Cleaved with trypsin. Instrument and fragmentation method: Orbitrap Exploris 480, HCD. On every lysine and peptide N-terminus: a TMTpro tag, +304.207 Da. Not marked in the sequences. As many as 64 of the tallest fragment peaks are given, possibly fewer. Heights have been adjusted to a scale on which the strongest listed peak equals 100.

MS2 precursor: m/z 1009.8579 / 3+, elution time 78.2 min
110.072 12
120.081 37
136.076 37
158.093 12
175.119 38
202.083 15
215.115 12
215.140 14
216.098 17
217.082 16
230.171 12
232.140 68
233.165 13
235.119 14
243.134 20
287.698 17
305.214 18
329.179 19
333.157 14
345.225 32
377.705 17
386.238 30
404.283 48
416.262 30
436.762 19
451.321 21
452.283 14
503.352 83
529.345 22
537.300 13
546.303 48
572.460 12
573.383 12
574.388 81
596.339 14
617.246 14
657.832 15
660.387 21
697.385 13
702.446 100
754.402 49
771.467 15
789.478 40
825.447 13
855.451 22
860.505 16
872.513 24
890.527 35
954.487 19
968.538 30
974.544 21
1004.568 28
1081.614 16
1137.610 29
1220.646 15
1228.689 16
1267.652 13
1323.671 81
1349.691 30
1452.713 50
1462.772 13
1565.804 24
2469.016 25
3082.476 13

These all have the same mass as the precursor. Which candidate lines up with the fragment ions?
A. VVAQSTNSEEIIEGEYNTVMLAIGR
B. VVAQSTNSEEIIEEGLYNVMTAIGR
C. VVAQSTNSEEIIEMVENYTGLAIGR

A, that is, VVAQSTNSEEIIEGEYNTVMLAIGR.

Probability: 0.99
Fragment annotation: imm. Y at 136.08, y1-NH3+ at 158.09, y1+ at 175.12, internal NS at 202.08, y2-NH3+ at 215.12, internal EI-CO at 215.14, internal QS at 216.10, internal SE at 217.08, y2+ at 232.14, internal EI at 243.13, tag ion at 305.21, y3+ at 345.23, b1+ at 404.28, y4+ at 416.26, b2+ at 503.35, y5+ at 529.35, b3+ at 574.39, y6+ at 660.39, b4+ at 702.45, b5-H2O+ at 771.47, b5+ at 789.48, y8+ at 860.51, b6-H2O+ at 872.51, b6+ at 890.53, y9+ at 974.54, b7+ at 1004.57, y10+ at 1137.61, b9+ at 1220.65, y12+ at 1323.67, b10+ at 1349.69, y13+ at 1452.71, b11+ at 1462.77, y14+ at 1565.80